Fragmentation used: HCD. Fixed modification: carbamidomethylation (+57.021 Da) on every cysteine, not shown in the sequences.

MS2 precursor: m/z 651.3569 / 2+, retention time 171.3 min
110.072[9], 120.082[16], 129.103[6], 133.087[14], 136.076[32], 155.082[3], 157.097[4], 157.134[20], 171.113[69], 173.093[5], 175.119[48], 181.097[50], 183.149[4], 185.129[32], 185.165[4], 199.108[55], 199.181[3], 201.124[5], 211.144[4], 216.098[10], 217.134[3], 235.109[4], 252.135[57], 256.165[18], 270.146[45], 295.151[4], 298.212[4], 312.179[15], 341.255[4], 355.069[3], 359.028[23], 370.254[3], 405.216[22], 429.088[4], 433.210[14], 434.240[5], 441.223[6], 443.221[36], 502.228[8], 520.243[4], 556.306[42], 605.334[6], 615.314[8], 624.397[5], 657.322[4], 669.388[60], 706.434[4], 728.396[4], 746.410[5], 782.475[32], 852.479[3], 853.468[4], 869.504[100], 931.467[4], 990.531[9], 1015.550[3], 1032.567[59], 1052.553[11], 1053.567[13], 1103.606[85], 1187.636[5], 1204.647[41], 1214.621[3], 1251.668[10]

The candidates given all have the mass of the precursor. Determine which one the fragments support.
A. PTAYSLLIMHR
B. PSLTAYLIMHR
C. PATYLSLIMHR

Best fit: A
b and y ions with a match: 16 for A, 8 for B and 12 for C.

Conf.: very high
Assigned peaks: imm(H) 110.07, imm(Y) 136.08, internal TA-H2O 155.08, a2 171.11, internal TA 173.09, y1 175.12, b2-H2O 181.10, b2 199.11, internal SL 201.12, internal AY 235.11, b3-H2O 252.14, b3 270.15, y2-NH3 295.15, y2 312.18, a4 405.22, b4 433.21, y3 443.22, b5-H2O 502.23, b5 520.24, y4 556.31, b6-H2O 615.31, y5 669.39, b7-H2O 728.40, b7 746.41, y6 782.48, y7-NH3 852.48, y7 869.50, b9 990.53, y8-NH3 1015.55, y8 1032.57, y9 1103.61, y10-NH3 1187.64, y10 1204.65